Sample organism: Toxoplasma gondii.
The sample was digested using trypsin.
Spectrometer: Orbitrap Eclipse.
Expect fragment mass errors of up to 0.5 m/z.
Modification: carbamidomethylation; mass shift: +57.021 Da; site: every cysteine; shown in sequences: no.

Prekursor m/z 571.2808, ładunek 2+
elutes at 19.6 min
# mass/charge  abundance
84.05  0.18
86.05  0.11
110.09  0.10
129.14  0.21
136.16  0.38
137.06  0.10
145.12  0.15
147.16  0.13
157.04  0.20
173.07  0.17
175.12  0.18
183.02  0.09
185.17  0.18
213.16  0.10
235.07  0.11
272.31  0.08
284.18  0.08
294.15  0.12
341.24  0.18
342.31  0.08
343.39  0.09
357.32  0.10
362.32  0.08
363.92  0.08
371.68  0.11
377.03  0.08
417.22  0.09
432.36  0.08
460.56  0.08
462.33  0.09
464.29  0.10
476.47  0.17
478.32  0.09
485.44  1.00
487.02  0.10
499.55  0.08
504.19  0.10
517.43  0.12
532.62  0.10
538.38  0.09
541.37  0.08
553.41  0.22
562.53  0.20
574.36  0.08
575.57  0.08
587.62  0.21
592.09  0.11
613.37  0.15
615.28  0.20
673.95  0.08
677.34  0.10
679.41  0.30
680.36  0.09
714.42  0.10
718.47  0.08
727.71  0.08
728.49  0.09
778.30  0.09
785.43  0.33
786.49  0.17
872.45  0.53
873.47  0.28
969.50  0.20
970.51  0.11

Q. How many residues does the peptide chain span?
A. The peptide has 10 residues.

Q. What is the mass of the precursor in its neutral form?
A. The m/z less the proton mass (1.00728), all multiplied by 2, is 1140.547 Da.

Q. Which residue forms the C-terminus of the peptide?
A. That is lysine (K).

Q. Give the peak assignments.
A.
147.16,y(1) +K
294.15,y(2) +M(ox)
464.29,y(4) +AV
679.41,y(6) +SQ
778.30,y(7) +V
129.14,y(1)-H2O
574.36,y(5)-H2O
183.02,b(2)-H2O
173.07,a(2)
562.53,precursor-H2O 2+
136.16,immonium Y
680.36,y(6) 13C

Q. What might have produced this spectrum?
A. EAYVSQAVM(ox)K
Certainty: confident

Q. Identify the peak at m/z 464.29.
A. m/z 464.29 is labelled y(4), which refers to the last 4 residues (AVMK), charge 1+.

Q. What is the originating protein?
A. Mago nashi family protein 2, putative (TGME49_267420, S8EYX3), residues 105 to 114.